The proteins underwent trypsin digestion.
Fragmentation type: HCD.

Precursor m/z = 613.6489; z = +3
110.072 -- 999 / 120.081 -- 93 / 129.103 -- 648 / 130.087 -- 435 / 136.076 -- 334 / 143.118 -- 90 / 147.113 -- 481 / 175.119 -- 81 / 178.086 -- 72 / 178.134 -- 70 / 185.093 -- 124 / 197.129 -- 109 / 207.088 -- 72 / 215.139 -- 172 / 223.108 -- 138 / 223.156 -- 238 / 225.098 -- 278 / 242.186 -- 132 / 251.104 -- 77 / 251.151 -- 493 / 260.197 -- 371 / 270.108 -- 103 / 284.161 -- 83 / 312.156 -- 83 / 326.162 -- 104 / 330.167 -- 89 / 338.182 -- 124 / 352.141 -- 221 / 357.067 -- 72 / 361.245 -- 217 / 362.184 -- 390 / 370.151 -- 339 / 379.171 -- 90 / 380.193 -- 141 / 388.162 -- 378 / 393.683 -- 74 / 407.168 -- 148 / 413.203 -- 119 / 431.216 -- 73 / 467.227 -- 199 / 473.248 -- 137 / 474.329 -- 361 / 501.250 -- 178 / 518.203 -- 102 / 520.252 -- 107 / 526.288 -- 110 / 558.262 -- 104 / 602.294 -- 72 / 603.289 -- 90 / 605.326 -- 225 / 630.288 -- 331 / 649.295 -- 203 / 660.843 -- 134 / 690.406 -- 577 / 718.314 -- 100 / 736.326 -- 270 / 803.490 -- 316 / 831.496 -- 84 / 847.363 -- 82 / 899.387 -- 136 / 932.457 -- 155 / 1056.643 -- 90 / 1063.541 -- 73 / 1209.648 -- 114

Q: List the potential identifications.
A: YSHLQ[Deamidated]PGDHLTDITLK - 0.99

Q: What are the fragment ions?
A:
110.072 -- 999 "H immonium" / 120.081 -- 93 "n/a" / 129.103 -- 648 "y1-H2O" / 130.087 -- 435 "y1-NH3" / 136.076 -- 334 "Y immonium" / 143.118 -- 90 "n/a" / 147.113 -- 481 "y1" / 175.119 -- 81 "n/a" / 178.086 -- 72 "n/a" / 178.134 -- 70 "n/a" / 185.093 -- 124 "n/a" / 197.129 -- 109 "internal-LT-H2O" / 207.088 -- 72 "internal-SH-H2O" / 215.139 -- 172 "internal-LT" / 223.108 -- 138 "a2" / 223.156 -- 238 "internal-HL-CO" / 225.098 -- 278 "internal-SH" / 242.186 -- 132 "y2-H2O" / 251.104 -- 77 "b2" / 251.151 -- 493 "internal-HL" / 260.197 -- 371 "y2" / 270.108 -- 103 "internal-PGD" / 284.161 -- 83 "n/a" / 312.156 -- 83 "internal-LTD-H2O" / 326.162 -- 104 "n/a" / 330.167 -- 89 "internal-LTD" / 338.182 -- 124 "internal-SHL" / 352.141 -- 221 "n/a" / 357.067 -- 72 "n/a" / 361.245 -- 217 "y3" / 362.184 -- 390 "n/a" / 370.151 -- 339 "b3-H2O" / 379.171 -- 90 "n/a" / 380.193 -- 141 "internal-HLQ[Deamidated]" / 388.162 -- 378 "b3" / 393.683 -- 74 "n/a" / 407.168 -- 148 "internal-PGDH" / 413.203 -- 119 "n/a" / 431.216 -- 73 "internal-TDIT" / 467.227 -- 199 "internal-SHLQ[Deamidated]" / 473.248 -- 137 "a4" / 474.329 -- 361 "y4" / 501.250 -- 178 "b4" / 518.203 -- 102 "n/a" / 520.252 -- 107 "internal-PGDHL" / 526.288 -- 110 "n/a" / 558.262 -- 104 "n/a" / 602.294 -- 72 "a5" / 603.289 -- 90 "n/a" / 605.326 -- 225 "y11++" / 630.288 -- 331 "b5" / 649.295 -- 203 "n/a" / 660.843 -- 134 "y12-H2O++" / 690.406 -- 577 "y6" / 718.314 -- 100 "n/a" / 736.326 -- 270 "n/a" / 803.490 -- 316 "y7" / 831.496 -- 84 "n/a" / 847.363 -- 82 "n/a" / 899.387 -- 136 "b8" / 932.457 -- 155 "n/a" / 1056.643 -- 90 "n/a" / 1063.541 -- 73 "n/a" / 1209.648 -- 114 "y11"

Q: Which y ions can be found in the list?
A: y1, y2, y3, y4, y6, y7 and y11.